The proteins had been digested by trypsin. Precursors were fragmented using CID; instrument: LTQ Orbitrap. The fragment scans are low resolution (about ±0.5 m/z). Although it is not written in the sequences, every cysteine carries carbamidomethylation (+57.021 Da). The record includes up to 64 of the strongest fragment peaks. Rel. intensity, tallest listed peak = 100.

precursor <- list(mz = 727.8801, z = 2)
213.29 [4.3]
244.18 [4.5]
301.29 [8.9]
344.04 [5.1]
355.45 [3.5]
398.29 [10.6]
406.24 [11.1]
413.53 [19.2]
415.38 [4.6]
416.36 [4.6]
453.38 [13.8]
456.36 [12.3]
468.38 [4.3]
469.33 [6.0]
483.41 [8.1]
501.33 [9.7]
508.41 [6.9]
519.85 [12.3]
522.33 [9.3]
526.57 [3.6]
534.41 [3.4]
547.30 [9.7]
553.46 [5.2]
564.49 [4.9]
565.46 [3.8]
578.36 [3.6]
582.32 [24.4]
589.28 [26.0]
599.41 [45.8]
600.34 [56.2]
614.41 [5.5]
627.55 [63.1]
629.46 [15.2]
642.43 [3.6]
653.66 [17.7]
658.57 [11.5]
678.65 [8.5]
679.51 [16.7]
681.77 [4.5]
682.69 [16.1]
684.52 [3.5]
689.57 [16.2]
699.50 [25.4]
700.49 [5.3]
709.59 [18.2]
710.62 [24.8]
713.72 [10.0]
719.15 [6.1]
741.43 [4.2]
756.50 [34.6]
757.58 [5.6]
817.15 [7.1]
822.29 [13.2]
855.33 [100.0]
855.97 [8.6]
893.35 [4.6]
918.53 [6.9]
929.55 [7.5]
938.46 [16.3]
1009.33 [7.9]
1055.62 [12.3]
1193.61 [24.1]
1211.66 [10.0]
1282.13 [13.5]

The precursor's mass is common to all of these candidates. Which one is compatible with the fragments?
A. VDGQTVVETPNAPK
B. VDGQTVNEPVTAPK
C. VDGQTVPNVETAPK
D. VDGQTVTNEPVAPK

Answer: A (VDGQTVVETPNAPK).

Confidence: almost certain
Interpreted peaks:
855.33  y8
627.55  y6
600.34  b6
756.50  y7
699.50  b7
582.32  b6-H2O
1193.61  b12-H2O
1055.62  y10
1211.66  b12
501.33  b5
678.65  y13^2+
483.41  b5-H2O
929.55  b9
508.41  y5-H2O
719.15  precursor-H2O^2+
757.58  y7 isotope
700.49  b7 isotope
526.57  y5